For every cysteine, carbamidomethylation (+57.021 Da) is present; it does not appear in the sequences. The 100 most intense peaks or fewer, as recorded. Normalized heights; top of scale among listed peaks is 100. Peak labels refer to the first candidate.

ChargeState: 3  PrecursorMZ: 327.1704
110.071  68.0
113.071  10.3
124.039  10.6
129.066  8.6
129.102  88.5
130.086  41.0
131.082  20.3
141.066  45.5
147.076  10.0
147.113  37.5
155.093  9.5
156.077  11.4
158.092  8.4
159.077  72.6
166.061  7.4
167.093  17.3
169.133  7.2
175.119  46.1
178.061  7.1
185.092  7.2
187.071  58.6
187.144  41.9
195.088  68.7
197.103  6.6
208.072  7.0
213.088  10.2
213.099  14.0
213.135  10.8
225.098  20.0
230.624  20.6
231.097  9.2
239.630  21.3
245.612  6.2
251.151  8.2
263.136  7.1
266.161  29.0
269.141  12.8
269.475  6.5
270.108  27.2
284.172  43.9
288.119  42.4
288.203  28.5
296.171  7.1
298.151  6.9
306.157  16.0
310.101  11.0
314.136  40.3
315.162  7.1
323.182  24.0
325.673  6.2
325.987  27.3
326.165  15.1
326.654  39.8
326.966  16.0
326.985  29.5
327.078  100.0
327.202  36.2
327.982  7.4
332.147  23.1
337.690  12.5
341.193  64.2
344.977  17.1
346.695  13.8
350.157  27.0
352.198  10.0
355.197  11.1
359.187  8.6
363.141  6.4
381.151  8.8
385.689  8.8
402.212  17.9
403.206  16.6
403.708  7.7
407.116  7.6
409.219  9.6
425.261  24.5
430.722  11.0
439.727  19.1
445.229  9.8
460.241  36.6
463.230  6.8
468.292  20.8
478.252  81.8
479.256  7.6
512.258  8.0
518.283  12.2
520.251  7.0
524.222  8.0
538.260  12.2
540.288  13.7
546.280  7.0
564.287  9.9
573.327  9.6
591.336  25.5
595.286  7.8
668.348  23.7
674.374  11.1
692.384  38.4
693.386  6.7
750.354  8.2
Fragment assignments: y1-H2O 129.10 | y4 478.25 | b2 159.08 | imm H 110.07 | y3 341.19 | b2-H2O 141.07 | y2 284.17 | b3 288.12 | y1-NH3 130.09 | y6 692.38 | y1 147.11 | y4-H2O 460.24 | y2-H2O 266.16 | b3-H2O 270.11 | y5 591.34 | y3-H2O 323.18 | internal-HGH 332.15 | y4²⁺ 239.63 | a2 131.08 | y8²⁺ 439.73 | y7-H2O²⁺ 402.21 | y6²⁺ 346.70 | y6-H2O²⁺ 337.69 | y6-H2O 674.37 | y8-H2O²⁺ 430.72 | internal-TIH 352.20 | internal-IHGH 445.23 | internal-TIHG 409.22 | y4 iso1 479.26 | y5²⁺ 296.17 | y6 iso1 693.39
Possible peptides:
1. TGETIHGHK 99%
Chemical formula: C41H66N14O14
Calculated mass: 978.4883 Da
Mass error: +1.1 ppm
Explained intensity: 46%
Bonds covered: 8 of 8
Organism: Homo sapiens
Neutral mass: 978.489 Da
Order not shown by the fragments: none

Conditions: In terms of species, the sample is from Homo sapiens. Sample details: clinical group: histologically normal; time: adult; material: CD8+ T cells; extract: basic reversed-phase peptide fractionation; method: basic reversed-phase fractionation, LTQ Orbitrap Elite; fraction: 13. Enzyme: trypsin. Precursors were fragmented using HCD.